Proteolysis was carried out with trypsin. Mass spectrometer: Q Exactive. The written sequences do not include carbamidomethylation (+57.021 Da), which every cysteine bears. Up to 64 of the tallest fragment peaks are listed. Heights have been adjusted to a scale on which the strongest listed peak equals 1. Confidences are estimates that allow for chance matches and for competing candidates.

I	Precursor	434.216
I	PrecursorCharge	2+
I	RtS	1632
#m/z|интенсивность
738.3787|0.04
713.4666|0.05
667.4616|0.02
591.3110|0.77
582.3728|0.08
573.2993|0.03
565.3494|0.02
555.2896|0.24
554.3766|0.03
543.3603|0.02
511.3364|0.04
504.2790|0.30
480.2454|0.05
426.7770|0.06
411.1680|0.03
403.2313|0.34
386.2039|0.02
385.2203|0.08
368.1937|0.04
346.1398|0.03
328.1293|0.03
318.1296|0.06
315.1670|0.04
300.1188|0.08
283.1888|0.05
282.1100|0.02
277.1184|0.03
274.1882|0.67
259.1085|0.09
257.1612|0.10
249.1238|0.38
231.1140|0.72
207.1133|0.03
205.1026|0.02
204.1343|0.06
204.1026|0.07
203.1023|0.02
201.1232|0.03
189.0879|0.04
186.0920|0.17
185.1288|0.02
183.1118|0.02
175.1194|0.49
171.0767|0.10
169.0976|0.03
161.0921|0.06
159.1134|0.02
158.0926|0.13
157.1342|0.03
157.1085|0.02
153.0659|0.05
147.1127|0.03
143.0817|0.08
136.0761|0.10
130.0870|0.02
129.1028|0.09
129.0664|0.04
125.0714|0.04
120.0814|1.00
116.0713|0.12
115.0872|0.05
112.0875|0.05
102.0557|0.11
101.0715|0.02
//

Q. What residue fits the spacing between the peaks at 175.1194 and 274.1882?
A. The interval measures 99.0688 and matches valine (V), residue mass 99.0684.

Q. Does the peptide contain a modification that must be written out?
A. No, none to report.

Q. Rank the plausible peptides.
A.
1. EFSTEVR (prob. 99%)

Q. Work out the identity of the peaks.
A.
- 102.0557: a1
- 112.0875: imm R-NH3
- 120.0814: imm F
- 157.1085: y1-H2O
- 158.0926: y1-NH3
- 161.0921: internal ST-CO
- 171.0767: internal ST-H2O
- 175.1194: y1
- 189.0879: internal ST
- 249.1238: a2
- 257.1612: y2-NH3
- 259.1085: b2-H2O
- 274.1882: y2
- 277.1184: b2
- 300.1188: internal STE-H2O
- 318.1296: internal STE
- 346.1398: b3-H2O
- 385.2203: y3-H2O
- 386.2039: y3-NH3
- 403.2313: y3
- 504.2790: y4
- 573.2993: y5-H2O
- 591.3110: y5
- 738.3787: y6

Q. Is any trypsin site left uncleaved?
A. The peptide contains none.